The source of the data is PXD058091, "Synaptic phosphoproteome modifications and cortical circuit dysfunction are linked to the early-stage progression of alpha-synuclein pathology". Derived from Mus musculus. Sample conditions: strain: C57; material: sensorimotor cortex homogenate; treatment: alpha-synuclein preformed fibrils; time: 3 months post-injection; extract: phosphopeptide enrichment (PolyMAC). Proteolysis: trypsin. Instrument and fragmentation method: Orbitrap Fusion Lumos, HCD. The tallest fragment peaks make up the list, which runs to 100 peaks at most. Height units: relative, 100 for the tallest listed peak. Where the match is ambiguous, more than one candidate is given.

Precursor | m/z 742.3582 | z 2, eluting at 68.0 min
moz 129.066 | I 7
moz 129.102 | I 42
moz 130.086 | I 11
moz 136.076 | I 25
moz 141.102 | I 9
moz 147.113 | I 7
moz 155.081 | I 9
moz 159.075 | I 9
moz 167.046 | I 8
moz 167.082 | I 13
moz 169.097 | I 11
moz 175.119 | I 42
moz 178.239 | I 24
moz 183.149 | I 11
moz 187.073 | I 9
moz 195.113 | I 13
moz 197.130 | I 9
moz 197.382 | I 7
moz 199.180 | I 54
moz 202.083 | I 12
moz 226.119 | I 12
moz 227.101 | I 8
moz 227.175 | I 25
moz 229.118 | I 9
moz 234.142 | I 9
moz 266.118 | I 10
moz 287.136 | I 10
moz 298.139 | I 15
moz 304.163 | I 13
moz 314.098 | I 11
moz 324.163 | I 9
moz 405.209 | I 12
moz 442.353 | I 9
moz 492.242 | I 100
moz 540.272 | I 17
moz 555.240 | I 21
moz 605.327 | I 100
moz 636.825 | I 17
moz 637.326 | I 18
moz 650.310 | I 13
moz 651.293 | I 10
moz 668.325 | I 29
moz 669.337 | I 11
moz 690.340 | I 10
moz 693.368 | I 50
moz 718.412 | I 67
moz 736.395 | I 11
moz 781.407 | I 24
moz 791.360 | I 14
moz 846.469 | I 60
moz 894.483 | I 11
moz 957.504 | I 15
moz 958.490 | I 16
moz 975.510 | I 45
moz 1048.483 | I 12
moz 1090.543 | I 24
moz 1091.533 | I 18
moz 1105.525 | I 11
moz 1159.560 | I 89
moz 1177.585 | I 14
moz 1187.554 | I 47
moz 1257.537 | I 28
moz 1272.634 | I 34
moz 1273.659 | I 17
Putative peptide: ILS(ph)DEQLLSTER [99%]
Modifications: phosphorylation on S3; Elemental formula: C59H103N16O26P; Theoretical neutral mass: 1482.6967 Da; Precursor error: +3.5 ppm; Intensity explained: 62%; Organism: Mus musculus; Residues the ladder does not order: none
Interpreted peaks:
y1 175.119
y2 304.163
y3 405.209
y4 492.242
y5 605.327
y6 718.412
y7 846.469
y8 975.510
y9 1090.543
y10 1257.537
b2 227.175
y2-NH3 287.136
y8-H2O 957.504
y8-NH3 958.490
y10-H3PO4 1159.560
y11-H3PO4 1272.634
y11-H3PO4^2 636.825
b5-H3PO4 540.272
b6-H3PO4 668.325
b7-H3PO4 781.407
a2 199.180
p-H3PO4^2 693.368
y11-H3PO4^2+i 637.326